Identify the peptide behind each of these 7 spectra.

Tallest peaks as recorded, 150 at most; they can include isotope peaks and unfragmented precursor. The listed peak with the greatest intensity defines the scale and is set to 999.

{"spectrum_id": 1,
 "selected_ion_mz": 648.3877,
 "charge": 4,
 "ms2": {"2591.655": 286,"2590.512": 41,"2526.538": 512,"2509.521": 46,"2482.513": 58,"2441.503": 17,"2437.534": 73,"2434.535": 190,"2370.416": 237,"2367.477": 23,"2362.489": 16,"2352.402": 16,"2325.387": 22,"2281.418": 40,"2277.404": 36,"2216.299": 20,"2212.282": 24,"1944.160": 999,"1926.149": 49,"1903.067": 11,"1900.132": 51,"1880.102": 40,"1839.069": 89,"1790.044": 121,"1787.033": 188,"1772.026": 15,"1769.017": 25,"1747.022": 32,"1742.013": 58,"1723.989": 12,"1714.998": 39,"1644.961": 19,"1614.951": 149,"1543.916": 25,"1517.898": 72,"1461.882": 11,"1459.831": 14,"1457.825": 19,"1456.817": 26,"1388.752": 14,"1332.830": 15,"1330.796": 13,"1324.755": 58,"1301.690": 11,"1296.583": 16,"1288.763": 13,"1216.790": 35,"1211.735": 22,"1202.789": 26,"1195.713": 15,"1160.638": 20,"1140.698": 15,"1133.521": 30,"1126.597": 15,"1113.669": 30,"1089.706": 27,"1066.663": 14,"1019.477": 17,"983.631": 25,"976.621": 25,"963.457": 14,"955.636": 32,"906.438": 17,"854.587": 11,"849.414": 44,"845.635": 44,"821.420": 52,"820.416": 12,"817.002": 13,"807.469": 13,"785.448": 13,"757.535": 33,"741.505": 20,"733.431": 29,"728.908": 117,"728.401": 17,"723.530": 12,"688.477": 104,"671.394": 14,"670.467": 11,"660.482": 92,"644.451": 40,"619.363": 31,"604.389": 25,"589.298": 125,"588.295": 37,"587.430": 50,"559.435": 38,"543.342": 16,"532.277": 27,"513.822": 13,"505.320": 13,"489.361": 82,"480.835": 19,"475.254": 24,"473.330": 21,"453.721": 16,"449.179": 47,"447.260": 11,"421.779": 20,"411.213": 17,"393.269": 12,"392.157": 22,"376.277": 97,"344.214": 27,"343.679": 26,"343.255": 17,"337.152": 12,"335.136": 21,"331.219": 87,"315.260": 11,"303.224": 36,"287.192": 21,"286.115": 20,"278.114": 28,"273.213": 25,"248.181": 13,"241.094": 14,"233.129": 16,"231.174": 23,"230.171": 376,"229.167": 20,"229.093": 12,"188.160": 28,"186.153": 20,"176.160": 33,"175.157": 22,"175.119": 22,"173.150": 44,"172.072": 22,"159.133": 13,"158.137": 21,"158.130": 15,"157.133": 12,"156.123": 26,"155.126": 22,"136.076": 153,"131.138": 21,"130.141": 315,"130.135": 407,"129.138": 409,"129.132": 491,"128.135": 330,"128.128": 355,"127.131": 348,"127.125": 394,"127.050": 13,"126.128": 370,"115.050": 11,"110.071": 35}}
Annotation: 376.277 y1, 505.320 y2, 619.363 y3, 976.621 y4, 1089.706 y5, 1202.789 y6, 1903.067 y12, 587.430 b1, 688.477 b2, 393.269 b3^2, 983.631 b5, 1388.752 b8, 1543.916 y9-CH4SO, 1644.961 y10-CH4SO, 1742.013 y11-CH4SO, 1839.069 y12-CH4SO, 670.467 b2-H2O, 1066.663 b6-CH4SO, 1195.713 b7-CH4SO, 1324.755 b8-CH4SO, 559.435 a1, 660.482 a2, 757.535 a3, 955.636 a5, 230.171 tag ion, 126.128 reporter ion, 127.125 reporter ion, 127.131 reporter ion, 128.128 reporter ion, 128.135 reporter ion, 129.132 reporter ion, 129.138 reporter ion, 130.135 reporter ion, 130.141 reporter ion, 131.138 reporter ion, 231.174 tag ion M+1
Interpretation: [TMT6plex]-K[TMT6plex]TPPTM[Oxidation]EEILK[TMT6plex]NEK[TMT6plex]
Assignment confidence: very likely
Not ruled out: n/a
Molecular formula: C104[13C]16H204N22[15N]4O33S
Precursor error: -0.2 ppm
Protein's organism: Homo sapiens
Observed mass: 2589.522 Da

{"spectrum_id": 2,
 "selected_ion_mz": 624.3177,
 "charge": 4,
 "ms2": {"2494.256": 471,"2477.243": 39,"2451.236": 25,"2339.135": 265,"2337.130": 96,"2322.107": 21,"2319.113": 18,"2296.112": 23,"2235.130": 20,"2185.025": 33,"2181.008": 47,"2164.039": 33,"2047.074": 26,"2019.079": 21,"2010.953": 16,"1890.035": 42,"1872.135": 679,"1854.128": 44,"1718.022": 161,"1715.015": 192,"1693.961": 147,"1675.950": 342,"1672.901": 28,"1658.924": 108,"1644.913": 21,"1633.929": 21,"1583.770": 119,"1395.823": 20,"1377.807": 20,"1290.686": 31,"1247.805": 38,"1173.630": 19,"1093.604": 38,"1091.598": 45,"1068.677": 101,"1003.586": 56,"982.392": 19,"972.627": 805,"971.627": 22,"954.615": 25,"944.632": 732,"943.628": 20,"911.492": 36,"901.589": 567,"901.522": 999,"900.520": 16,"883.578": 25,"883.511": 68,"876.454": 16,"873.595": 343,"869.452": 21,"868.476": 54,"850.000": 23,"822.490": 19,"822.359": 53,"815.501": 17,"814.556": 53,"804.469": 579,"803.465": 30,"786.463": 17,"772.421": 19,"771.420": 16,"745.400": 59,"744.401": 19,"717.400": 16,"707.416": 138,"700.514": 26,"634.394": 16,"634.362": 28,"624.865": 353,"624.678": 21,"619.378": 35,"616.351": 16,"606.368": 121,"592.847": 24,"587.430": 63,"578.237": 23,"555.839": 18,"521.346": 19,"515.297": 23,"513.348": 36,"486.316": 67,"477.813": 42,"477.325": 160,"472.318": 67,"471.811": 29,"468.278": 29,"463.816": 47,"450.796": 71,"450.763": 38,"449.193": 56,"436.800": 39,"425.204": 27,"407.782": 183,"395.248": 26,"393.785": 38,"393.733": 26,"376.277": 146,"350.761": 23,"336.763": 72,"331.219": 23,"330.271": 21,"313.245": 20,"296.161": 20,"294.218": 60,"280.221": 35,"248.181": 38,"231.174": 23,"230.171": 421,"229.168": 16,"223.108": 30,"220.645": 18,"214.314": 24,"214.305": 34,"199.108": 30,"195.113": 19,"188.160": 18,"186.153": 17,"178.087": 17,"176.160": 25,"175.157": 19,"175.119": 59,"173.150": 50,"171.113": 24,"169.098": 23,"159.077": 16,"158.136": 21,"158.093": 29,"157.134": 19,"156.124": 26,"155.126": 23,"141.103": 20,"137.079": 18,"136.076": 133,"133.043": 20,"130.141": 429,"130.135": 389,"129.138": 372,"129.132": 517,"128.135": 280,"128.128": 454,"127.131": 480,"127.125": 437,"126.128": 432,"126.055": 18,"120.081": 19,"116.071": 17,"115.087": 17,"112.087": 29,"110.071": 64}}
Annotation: 175.119 y1, 449.193 y4, 578.237 y5, 822.359 y7, 982.392 y8, 1583.770 y11, 2164.039 y16, 331.219 b1, 468.278 b2, 911.492 b6, 1672.901 b10, 158.093 y1-NH3, 1644.913 a10, 2494.256 precursor, 110.071 immonium H, 112.087 immonium R-NH3, 120.081 immonium F, 133.043 immonium C(cam), 230.171 tag ion, 126.128 reporter ion, 127.125 reporter ion, 127.131 reporter ion, 128.128 reporter ion, 128.135 reporter ion, 129.132 reporter ion, 129.138 reporter ion, 130.135 reporter ion, 130.141 reporter ion, 231.174 tag ion M+1
Interpretation: [TMT6plex]-THTGERPFK[TMT6plex]C[Carbamidomethyl]PFEGC[Carbamidomethyl]GR
Assignment confidence: very likely
Not ruled out: n/a
Molecular formula: C102[13C]8H170N30[15N]2O30S2
Precursor error: +0.2 ppm
Protein's organism: Homo sapiens
Observed mass: 2493.242 Da

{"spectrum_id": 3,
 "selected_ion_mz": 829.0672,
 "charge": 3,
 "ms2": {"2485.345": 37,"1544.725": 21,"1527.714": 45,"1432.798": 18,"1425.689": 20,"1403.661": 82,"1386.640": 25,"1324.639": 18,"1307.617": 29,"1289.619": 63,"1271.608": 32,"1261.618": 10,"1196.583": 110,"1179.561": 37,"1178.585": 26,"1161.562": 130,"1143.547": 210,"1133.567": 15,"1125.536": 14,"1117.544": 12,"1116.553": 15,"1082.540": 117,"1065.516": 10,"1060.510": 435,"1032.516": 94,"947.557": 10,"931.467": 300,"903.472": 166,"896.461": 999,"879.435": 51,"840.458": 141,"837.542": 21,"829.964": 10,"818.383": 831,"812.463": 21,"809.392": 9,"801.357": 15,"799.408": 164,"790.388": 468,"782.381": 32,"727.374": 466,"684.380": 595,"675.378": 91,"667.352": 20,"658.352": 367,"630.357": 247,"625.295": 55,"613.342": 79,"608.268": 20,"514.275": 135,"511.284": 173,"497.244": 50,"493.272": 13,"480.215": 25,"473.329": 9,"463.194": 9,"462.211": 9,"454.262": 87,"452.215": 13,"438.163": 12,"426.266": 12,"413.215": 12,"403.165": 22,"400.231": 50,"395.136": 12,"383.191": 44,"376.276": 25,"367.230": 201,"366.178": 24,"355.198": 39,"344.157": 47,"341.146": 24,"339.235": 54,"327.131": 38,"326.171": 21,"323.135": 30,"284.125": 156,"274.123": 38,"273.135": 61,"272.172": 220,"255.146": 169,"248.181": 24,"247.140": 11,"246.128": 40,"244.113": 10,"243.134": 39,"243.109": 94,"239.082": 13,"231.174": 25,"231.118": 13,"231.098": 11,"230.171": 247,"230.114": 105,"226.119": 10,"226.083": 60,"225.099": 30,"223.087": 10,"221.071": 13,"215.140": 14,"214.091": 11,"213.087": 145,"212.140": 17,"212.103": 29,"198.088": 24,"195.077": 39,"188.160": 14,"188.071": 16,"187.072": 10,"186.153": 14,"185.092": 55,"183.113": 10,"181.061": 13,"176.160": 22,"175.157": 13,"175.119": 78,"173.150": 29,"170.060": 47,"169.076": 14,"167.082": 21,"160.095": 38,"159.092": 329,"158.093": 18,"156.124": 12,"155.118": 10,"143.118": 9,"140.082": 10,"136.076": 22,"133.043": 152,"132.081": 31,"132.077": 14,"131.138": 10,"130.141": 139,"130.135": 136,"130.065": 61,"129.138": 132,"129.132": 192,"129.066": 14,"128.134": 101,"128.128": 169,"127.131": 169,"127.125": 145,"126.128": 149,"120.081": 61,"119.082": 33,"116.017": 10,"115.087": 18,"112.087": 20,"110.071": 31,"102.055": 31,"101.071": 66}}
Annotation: 175.119 y1, 272.172 y2, 400.231 y3, 514.275 y4, 613.342 y5, 684.380 y6, 799.408 y7, 896.461 y8, 1082.540 y9, 1196.583 y10, 1324.639 y11, 1425.689 y12, 367.230 b1, 454.262 b2, 511.284 b3, 658.352 b4, 818.383 b5, 931.467 b6, 1060.510 b7, 1161.562 b8, 1289.619 b9, 1403.661 b10, 158.093 y1-NH3, 255.146 y2-NH3, 497.244 y4-NH3, 667.352 y6-NH3, 782.381 y7-NH3, 879.435 y8-NH3, 1065.516 y9-NH3, 1179.561 y10-NH3, 1307.617 y11-NH3, 493.272 b3-H2O, 247.140 b3-H2O^2, 1143.547 b8-H2O, 1271.608 b9-H2O, 1386.640 b10-NH3, 339.235 a1, 426.266 a2, 630.357 a4, 790.388 a5, 903.472 a6, 1032.516 a7, 1133.567 a8, 1261.618 a9, 185.092 int(PD-CO), 187.072 int(DA), 212.103 int(TQ-H2O), 213.087 int(PD), 215.140 int(LE-CO), 226.119 int(QP), 230.114 int(TQ), 231.098 int(ET), 243.109 int(QN), 243.134 int(LE), 246.128 int(C[Carbamidomethyl]L-CO), 274.123 int(C[Carbamidomethyl]L), 284.125 int(PDA), 344.157 int(TQN), 383.191 int(PDAV), 403.165 int(C[Carbamidomethyl]LE), 413.215 int(AVNQ), 625.295 int(PDAVNQ), 101.071 immonium Q, 102.055 immonium E, 110.071 immonium H, 112.087 immonium R-NH3, 120.081 immonium F, 133.043 immonium C(cam), 159.092 immonium W, 230.171 tag ion, 126.128 reporter ion, 127.125 reporter ion, 127.131 reporter ion, 128.128 reporter ion, 128.134 reporter ion, 129.132 reporter ion, 129.138 reporter ion, 130.135 reporter ion, 130.141 reporter ion, 131.138 reporter ion, 160.095 immonium W M+1, 214.091 int(PD) M+1, 231.118 int(TQ) M+1, 231.174 tag ion M+1, 244.113 int(QN) M+1
Interpretation: [TMT6plex]-HSGFC[Carbamidomethyl]LETQNWPDAVNQPR
Assignment confidence: near certain
Not ruled out: n/a
Molecular formula: C105[13C]4H162N31[15N]O33S
Precursor error: -0.4 ppm
Protein's organism: Homo sapiens
Observed mass: 2484.180 Da

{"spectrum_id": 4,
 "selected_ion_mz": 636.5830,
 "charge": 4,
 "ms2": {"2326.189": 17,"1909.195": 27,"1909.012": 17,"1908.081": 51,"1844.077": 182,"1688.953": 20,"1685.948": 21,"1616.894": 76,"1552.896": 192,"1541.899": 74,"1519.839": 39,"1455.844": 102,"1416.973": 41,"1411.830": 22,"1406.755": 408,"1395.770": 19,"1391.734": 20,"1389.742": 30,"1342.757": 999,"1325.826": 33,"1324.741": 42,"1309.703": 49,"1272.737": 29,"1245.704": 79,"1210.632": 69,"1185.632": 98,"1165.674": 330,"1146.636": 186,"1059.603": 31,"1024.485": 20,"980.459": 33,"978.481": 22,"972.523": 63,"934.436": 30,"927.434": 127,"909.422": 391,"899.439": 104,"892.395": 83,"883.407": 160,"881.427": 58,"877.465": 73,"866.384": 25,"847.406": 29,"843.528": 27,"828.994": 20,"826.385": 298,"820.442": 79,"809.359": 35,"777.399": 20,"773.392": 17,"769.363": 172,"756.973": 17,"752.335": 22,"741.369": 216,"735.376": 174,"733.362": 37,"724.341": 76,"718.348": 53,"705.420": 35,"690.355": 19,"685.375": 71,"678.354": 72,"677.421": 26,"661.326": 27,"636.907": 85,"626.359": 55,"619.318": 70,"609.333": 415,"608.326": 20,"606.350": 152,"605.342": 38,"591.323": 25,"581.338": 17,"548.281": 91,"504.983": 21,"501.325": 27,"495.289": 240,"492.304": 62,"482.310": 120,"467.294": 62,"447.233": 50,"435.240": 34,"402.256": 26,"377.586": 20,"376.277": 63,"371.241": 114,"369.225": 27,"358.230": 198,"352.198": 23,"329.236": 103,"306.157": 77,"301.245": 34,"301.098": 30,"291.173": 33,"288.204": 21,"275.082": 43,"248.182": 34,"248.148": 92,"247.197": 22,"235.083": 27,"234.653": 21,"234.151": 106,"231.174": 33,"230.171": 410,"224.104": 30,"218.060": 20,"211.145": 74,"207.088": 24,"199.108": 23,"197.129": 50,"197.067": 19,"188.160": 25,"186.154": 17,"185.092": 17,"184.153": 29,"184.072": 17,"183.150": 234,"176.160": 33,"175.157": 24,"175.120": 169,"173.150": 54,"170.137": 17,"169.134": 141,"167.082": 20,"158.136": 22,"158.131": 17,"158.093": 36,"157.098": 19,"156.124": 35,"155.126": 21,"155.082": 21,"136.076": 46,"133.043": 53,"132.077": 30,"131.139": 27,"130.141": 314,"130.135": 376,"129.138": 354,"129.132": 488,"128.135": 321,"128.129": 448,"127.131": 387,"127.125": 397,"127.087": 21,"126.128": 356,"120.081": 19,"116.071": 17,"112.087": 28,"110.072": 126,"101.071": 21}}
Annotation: 175.120 y1, 288.204 y2, 435.240 y3, 1210.632 y8, 1309.703 y9, 1406.755 y10, 1519.839 y11, 1616.894 y12, 358.230 b1, 495.289 b2, 248.148 b2^2, 609.333 b3, 769.363 b4, 826.385 b5, 927.434 b6, 1024.485 b7, 158.093 y1-NH3, 371.241 y3-CH4SO, 843.528 y5-CH4SO, 1059.603 y7-CH4SO, 1146.636 y8-CH4SO, 1245.704 y9-CH4SO, 1342.757 y10-CH4SO, 1455.844 y11-CH4SO, 1552.896 y12-CH4SO, 591.323 b3-H2O, 752.335 b4-NH3, 809.359 b5-NH3, 909.422 b6-H2O, 467.294 a2, 581.338 a3, 741.369 a4, 899.439 a6, 101.071 immonium Q, 110.072 immonium H, 112.087 immonium R-NH3, 133.043 immonium C(cam), 230.171 tag ion, 126.128 reporter ion, 127.125 reporter ion, 127.131 reporter ion, 128.129 reporter ion, 128.135 reporter ion, 129.132 reporter ion, 129.138 reporter ion, 130.135 reporter ion, 130.141 reporter ion, 131.139 reporter ion, 231.174 tag ion M+1
Interpretation: [TMT6plex]-QHNC[Carbamidomethyl]GTPLPVSSEK[TMT6plex]DM[Oxidation]IR
Assignment confidence: near certain
Not ruled out: n/a
Molecular formula: C101[13C]8H181N29[15N]2O34S2
Precursor error: -0.3 ppm
Protein's organism: Homo sapiens
Observed mass: 2542.303 Da

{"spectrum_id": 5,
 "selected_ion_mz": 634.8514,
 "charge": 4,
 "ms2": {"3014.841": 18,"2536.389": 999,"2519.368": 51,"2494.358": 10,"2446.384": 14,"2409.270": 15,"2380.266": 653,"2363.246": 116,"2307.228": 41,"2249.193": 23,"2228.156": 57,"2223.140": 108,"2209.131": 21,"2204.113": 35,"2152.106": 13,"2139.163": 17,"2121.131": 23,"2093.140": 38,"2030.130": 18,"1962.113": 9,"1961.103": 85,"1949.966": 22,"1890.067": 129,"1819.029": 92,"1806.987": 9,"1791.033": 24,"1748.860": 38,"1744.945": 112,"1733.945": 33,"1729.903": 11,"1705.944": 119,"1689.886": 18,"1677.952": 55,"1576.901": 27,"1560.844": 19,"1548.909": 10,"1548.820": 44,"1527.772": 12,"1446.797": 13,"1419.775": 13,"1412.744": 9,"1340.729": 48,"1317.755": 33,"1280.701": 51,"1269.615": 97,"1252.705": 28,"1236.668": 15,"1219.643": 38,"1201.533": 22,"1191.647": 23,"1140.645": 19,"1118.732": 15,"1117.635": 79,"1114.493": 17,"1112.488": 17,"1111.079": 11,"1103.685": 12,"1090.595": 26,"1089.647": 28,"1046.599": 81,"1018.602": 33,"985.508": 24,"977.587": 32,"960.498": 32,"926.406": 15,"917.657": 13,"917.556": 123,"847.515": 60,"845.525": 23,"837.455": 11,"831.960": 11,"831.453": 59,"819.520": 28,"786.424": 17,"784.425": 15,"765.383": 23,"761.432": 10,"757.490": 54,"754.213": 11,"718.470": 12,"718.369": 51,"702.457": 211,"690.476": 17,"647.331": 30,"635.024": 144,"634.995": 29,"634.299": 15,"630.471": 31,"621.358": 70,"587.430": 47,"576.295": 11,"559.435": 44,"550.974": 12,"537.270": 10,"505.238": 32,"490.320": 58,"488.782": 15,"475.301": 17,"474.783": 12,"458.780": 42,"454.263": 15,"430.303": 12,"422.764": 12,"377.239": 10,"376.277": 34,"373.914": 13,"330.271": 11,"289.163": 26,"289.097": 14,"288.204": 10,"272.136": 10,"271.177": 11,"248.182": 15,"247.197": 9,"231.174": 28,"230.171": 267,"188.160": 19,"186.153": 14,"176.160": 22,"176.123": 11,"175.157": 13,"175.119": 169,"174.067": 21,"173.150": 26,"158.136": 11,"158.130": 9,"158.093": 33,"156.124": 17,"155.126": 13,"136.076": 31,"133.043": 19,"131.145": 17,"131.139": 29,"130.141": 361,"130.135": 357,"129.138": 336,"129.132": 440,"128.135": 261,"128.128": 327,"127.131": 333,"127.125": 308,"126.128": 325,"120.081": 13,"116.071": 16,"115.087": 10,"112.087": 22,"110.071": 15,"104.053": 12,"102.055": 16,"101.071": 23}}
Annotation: 175.119 y1, 288.204 y2, 576.295 y4, 647.331 y5, 718.369 y6, 831.453 y7, 960.498 y8, 1317.755 y9, 1446.797 y10, 1560.844 y11, 1689.886 y12, 1949.966 y14, 587.430 b1, 718.470 b2, 847.515 b3, 488.782 b4^2, 1090.595 b5, 1219.643 b6, 1576.901 b7, 1705.944 b8, 1819.029 b9, 1890.067 b10, 1961.103 b11, 2121.131 b12, 2249.193 b13, 158.093 y1-NH3, 271.177 y2-NH3, 559.435 a1, 690.476 a2, 819.520 a3, 1191.647 a6, 1548.909 a7, 1677.952 a8, 1791.033 a9, 2093.140 a12, 2536.389 precursor, 101.071 immonium Q, 102.055 immonium E, 104.053 immonium M, 112.087 immonium R-NH3, 133.043 immonium C(cam), 230.171 tag ion, 126.128 reporter ion, 127.125 reporter ion, 127.131 reporter ion, 128.128 reporter ion, 128.135 reporter ion, 129.132 reporter ion, 129.138 reporter ion, 130.135 reporter ion, 130.141 reporter ion, 131.139 reporter ion, 131.145 reporter ion, 176.123 y1 M+1, 231.174 tag ion M+1, 1962.113 b11 M+1
Interpretation: [TMT6plex]-K[TMT6plex]MEENEK[TMT6plex]ELAAC[Carbamidomethyl]QLR
Assignment confidence: near certain
Not ruled out: n/a
Molecular formula: C99[13C]12H189N26[15N]3O33S2
Precursor error: +0.3 ppm
Protein's organism: Homo sapiens
Observed mass: 2535.376 Da

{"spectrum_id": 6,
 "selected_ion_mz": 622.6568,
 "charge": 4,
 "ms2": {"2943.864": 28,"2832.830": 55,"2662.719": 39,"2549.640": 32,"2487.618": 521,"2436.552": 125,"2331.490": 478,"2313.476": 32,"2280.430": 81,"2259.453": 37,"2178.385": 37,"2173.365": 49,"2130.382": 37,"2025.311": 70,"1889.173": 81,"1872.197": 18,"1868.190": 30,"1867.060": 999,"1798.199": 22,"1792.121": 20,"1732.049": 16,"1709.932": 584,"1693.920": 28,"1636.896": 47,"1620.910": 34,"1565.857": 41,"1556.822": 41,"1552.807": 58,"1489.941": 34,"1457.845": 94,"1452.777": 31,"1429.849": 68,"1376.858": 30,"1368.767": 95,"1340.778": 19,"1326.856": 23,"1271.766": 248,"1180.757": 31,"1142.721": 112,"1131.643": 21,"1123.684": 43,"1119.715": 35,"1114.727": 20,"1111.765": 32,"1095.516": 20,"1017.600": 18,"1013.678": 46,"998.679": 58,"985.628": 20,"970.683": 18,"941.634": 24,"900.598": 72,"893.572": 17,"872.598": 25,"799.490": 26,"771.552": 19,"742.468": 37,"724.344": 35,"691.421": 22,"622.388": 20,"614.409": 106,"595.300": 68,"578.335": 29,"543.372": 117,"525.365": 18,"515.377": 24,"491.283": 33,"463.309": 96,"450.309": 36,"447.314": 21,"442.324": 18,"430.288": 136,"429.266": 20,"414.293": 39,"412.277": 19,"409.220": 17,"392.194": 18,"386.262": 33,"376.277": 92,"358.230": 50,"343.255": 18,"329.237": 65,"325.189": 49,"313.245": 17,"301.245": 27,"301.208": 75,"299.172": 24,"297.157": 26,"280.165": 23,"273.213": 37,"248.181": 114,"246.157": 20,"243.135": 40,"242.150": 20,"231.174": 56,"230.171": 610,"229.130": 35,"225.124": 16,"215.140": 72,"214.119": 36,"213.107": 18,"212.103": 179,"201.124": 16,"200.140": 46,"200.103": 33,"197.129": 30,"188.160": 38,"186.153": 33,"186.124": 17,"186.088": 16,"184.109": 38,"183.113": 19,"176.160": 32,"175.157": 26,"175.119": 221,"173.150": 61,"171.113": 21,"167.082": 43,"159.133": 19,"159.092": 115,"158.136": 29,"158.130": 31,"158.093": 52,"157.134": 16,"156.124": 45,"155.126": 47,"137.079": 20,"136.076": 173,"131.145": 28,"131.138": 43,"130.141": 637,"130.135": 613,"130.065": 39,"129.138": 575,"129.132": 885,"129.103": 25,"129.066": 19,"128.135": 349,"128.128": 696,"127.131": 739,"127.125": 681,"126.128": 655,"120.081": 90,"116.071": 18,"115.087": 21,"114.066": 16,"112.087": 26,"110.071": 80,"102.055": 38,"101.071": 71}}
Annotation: 376.277 y1, 463.309 y2, 578.335 y3, 691.421 y4, 1376.858 y9, 1489.941 y10, 2130.382 y14, 358.230 b1, 429.266 b2, 450.309 b4^2, 998.679 b5, 1111.765 b6, 1326.856 b9, 2025.311 b13, 970.683 a5, 2487.618 precursor, 101.071 immonium Q, 230.171 tag ion, 126.128 reporter ion, 127.125 reporter ion, 127.131 reporter ion, 128.128 reporter ion, 128.135 reporter ion, 129.132 reporter ion, 129.138 reporter ion, 130.135 reporter ion, 130.141 reporter ion, 131.138 reporter ion, 131.145 reporter ion, 231.174 tag ion M+1
Interpretation: [TMT6plex]-QALK[TMT6plex]VLSGALK[TMT6plex]LDSK[TMT6plex]
Assignment confidence: very likely
Not ruled out: n/a
Molecular formula: C102[13C]16H207N23[15N]4O29
Precursor error: +0.4 ppm
Protein's organism: Homo sapiens
Observed mass: 2486.598 Da

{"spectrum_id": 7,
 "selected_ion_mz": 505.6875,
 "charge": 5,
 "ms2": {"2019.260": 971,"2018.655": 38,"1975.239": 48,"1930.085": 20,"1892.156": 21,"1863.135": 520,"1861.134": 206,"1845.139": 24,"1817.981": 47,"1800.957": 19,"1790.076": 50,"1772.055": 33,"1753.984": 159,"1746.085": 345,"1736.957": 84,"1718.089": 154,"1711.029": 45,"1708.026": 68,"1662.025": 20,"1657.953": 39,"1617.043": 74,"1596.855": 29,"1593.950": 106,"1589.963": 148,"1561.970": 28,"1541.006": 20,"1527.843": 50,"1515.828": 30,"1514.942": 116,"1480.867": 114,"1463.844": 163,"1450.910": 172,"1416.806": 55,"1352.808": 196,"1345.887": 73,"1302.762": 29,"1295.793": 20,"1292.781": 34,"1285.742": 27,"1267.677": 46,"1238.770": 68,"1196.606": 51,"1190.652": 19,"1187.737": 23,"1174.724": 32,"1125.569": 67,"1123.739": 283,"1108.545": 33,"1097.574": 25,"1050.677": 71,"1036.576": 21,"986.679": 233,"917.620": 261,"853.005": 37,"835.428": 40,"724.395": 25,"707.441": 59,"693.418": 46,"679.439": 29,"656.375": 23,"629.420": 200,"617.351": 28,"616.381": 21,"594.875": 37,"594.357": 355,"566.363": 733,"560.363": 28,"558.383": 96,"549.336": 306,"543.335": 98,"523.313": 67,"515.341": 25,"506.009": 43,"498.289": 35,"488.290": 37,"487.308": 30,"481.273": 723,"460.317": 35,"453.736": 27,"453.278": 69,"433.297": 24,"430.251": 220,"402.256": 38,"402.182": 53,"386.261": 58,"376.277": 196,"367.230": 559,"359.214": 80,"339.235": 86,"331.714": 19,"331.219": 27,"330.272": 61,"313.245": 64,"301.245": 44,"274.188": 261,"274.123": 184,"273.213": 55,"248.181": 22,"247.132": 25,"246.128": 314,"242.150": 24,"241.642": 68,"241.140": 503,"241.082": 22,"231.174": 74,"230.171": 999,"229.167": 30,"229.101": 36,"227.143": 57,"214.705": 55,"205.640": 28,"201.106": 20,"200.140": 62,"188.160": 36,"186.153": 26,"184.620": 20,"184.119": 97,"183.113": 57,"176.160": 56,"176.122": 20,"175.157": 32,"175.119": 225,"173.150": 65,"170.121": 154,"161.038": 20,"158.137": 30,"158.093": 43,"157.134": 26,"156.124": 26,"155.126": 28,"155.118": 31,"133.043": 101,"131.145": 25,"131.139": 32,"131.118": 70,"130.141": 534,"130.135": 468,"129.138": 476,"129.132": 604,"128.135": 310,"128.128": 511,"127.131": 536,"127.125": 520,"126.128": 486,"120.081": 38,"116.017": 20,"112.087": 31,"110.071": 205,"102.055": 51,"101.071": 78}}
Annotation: 376.277 y1, 523.313 y2, 693.418 y4, 1050.677 y5, 1187.737 y6, 1302.762 y7, 1416.806 y8, 1657.953 y10, 1817.981 y11, 367.230 b1, 184.119 b1^2, 481.273 b2, 241.140 b2^2, 594.357 b3, 707.441 b4, 558.383 y3-CH4SO, 629.420 y4-CH4SO, 986.679 y5-CH4SO, 1123.739 y6-CH4SO, 1238.770 y7-CH4SO, 1285.742 y7-NH3, 1352.808 y8-CH4SO, 1480.867 y9-CH4SO, 1527.843 y9-NH3, 1593.950 y10-CH4SO, 1753.984 y11-CH4SO, 1800.957 y11-NH3, 339.235 a1, 453.278 a2, 566.363 a3, 402.182 int(C[Carbamidomethyl]LQ), 724.395 int(NDHK[TMT6plex]), 101.071 immonium Q, 110.071 immonium H, 133.043 immonium C(cam), 230.171 tag ion, 126.128 reporter ion, 127.125 reporter ion, 127.131 reporter ion, 128.128 reporter ion, 128.135 reporter ion, 129.132 reporter ion, 129.138 reporter ion, 130.135 reporter ion, 130.141 reporter ion, 131.139 reporter ion, 131.145 reporter ion, 184.620 b1^2 M+1, 231.174 tag ion M+1, 241.642 b2^2 M+1
Interpretation: [TMT6plex]-HNIIC[Carbamidomethyl]LQNDHK[TMT6plex]AVM[Oxidation]K[TMT6plex]
Assignment confidence: near certain
Not ruled out: n/a
Molecular formula: C101[13C]12H189N28[15N]3O29S2
Precursor error: -0.4 ppm
Protein's organism: Homo sapiens
Observed mass: 2523.401 Da

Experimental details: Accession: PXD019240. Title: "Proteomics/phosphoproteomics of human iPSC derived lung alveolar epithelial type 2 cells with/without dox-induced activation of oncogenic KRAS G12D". The sample was obtained from Homo sapiens. The protease here was trypsin. Acquisition instrument: Q Exactive HF-X. Fragment m/z values are singly charged equivalents where a charge could be assigned, and as recorded otherwise.